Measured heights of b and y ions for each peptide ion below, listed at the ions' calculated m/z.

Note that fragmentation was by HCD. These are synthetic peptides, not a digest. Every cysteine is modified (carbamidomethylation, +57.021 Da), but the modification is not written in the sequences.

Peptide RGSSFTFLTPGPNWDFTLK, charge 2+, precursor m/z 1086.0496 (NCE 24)
```text
(147.113 12) (y1)
(260.197 14) (y2)
(301.162 2) (b3)
(361.245 15) (y3)
(508.313 36) (y4)
(623.340 11) (y5)
(636.310 7) (b6)
(783.378 6) (b7)
(809.419 4) (y6)
(832.397 4) (b15^2)
(896.462 35) (b8)
(905.931 3) (b16^2)
(956.455 12) (b17^2)
(979.488 7) (y17^2)
(997.510 100) (b9)
(1012.997 8) (b18^2)
(1020.515 5) (y8)
(1077.536 82) (y9)
(1151.584 9) (b11)
(1174.589 62) (y10)
(1275.637 12) (y11)
(1362.680 6) (b13)
(1388.721 2) (y12)
(1535.789 2) (y13)
(1548.759 6) (b14)
(1663.786 21) (b15)
(1810.855 7) (b16)
(1911.902 5) (b17)
```

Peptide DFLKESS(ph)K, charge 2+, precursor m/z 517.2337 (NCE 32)
```text
(147.113 31) (y1)
(263.103 100) (b2)
(376.187 22) (b3)
(504.282 9) (b4)
(633.324 43) (b5)
(658.281 5) (y5)
(720.356 3) (b6)
(771.365 9) (y6)
```

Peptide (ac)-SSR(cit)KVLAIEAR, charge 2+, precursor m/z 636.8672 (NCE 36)
```text
(175.119 14) (y1)
(246.156 45) (y2)
(374.167 2) (b3)
(375.199 10) (y3)
(450.287 16) (y8^2)
(488.283 14) (y4)
(502.262 1) (b4)
(559.320 47) (y5)
(572.346 1) (y10^2)
(601.330 6) (b5)
(672.404 100) (y6)
(714.414 1) (b6)
(771.472 96) (y7)
(899.567 62) (y8)
```

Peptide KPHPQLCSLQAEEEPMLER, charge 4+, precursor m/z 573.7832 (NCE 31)
```text
(175.119 10) (y1)
(226.155 22) (b2)
(304.162 8) (y2)
(323.173 40) (y5^2)
(363.214 8) (b3)
(417.246 20) (y3)
(431.224 2) (b7^2)
(474.740 15) (b8^2)
(531.282 12) (b9^2)
(548.286 20) (y4)
(595.311 25) (b10^2)
(630.830 25) (b11^2)
(645.339 100) (y5)
(695.351 12) (b12^2)
(701.409 2) (b6)
(759.872 8) (b13^2)
(774.381 15) (y6)
(903.424 18) (y7)
(948.472 5) (b8)
(1032.467 5) (y8)
(1061.556 8) (b9)
(1103.504 5) (y9)
(1189.615 2) (b10)
```

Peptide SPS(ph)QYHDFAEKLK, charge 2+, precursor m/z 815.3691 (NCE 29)
```text
(147.113 23) (y1)
(185.092 14) (b2)
(260.197 28) (y2)
(388.292 24) (y3)
(575.798 9) (y9^2)
(639.828 100) (y10^2)
(723.327 89) (y11^2)
(735.440 27) (y6)
(742.316 15) (b12^2)
(850.467 32) (y7)
(987.526 39) (y8)
(1150.589 25) (y9)
(1278.648 48) (y10)
```